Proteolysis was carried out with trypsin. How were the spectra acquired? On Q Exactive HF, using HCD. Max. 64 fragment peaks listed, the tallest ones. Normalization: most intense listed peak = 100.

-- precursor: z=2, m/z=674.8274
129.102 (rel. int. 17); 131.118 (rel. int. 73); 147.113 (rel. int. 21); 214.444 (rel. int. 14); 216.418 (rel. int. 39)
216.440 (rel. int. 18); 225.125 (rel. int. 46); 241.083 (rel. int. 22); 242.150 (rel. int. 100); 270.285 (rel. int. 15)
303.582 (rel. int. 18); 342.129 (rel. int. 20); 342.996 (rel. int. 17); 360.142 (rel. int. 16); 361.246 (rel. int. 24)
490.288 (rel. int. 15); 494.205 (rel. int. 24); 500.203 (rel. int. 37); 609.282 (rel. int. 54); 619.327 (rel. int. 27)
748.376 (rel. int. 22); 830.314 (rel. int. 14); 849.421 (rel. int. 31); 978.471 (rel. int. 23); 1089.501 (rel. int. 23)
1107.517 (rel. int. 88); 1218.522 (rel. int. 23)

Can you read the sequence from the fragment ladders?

The precursor's neutral mass is 1347.640 Da, given m/z 674.8274 and charge 2+.

From a start of water plus a proton (19.018), the y ions read from the C-terminal end:
y1 147.113: +128.095 = K
y3 361.246: +214.133 = a mass that would fit L/I + T
y4 490.288: +129.042 = E
y5 619.327: +129.039 = E
y6 748.376: +129.049 = E
y7 849.421: +101.045 = T
y8 978.471: +129.050 = E
y9 1107.517: +129.046 = E
From: last y ion; to: whole peptide (MH+); difference: 241.13 = a mass that would fit L/I + Q

Together the steps give <241.13>EETEEE<214.133>K, with each open stretch written as its mass.

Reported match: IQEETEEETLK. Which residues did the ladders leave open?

IQ weighs 241.143, for the gap of 241.13.
TL weighs 214.132, for the gap of 214.133.
Peptide mass: 1347.641 Da (calculated).

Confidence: 0.99
Interpreted peaks: b2 at 242.150, y9 at 1107.517, y10-H2O^2 at 609.282, b2-NH3 at 225.125, y7 at 849.421, y5 at 619.327, y3 at 361.246, y9-H2O at 1089.501, y8 at 978.471, y10-NH3 at 1218.522, y6 at 748.376, y1 at 147.113, internal EET-H2O at 342.129, y1-H2O at 129.102, internal EET at 360.142, y4 at 490.288